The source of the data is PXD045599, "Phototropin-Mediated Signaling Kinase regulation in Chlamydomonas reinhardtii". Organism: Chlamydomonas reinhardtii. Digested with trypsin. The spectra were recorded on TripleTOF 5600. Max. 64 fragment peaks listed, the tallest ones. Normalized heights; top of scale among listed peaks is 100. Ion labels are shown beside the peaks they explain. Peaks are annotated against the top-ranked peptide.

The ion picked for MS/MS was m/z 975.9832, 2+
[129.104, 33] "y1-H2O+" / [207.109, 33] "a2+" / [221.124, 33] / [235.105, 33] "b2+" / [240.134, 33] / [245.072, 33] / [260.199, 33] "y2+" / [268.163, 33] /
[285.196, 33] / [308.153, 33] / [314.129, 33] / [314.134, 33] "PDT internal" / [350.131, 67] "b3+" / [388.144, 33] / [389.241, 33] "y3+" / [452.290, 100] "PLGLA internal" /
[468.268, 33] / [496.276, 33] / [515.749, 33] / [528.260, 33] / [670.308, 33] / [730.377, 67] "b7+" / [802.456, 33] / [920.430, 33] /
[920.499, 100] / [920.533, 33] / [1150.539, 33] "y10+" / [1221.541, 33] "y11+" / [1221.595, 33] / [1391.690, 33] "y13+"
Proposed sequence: SFDPLGLADDPDTFAELK
Reliability: 85%
Other candidates: none close
Modified residues: none
Chemical formula: C88H131N19O31
Error: +13.3 ppm
Explained intensity: 44%
Cleavages seen: 7 of 17